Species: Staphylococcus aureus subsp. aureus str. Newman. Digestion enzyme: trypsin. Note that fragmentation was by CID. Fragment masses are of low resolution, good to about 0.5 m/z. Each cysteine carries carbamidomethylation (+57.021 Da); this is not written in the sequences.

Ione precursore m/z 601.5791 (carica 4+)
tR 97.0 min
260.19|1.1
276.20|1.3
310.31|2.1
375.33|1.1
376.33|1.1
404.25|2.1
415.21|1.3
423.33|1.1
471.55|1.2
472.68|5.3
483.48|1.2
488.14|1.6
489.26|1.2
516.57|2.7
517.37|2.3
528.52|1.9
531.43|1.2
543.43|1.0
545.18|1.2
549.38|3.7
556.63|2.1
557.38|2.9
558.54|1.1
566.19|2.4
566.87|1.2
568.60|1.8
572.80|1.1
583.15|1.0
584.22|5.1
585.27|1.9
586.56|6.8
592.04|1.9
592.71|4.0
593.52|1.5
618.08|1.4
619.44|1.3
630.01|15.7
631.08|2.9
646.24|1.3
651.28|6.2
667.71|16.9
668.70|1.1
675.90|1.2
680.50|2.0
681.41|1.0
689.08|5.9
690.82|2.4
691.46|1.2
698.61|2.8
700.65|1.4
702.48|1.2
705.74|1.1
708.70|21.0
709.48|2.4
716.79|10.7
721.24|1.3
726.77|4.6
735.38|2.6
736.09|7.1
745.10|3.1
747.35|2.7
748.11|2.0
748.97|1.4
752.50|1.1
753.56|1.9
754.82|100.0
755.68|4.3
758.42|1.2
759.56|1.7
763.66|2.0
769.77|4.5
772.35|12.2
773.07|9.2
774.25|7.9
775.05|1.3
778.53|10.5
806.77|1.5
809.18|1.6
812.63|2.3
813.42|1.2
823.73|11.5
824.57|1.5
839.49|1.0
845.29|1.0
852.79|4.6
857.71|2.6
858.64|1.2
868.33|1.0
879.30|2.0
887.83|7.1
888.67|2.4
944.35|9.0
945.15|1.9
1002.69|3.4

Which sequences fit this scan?
AAGGFIIQVMPGAKDETISKLEK
Certainty: 99%

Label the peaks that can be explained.
b5: 404.25
y17^3: 630.01
y18^3: 667.71
y13^2: 708.70
y19^3: 716.79
y21^3: 754.82
y22-H2O^3: 772.35
y22^3: 778.53
y15^2: 823.73
y17^2 or b19^2: 944.35

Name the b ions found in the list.
b5.

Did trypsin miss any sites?
The peptide has 2, after K14 and K20.

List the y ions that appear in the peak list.
y13, y15, y17, y18, y19, y21 and y22.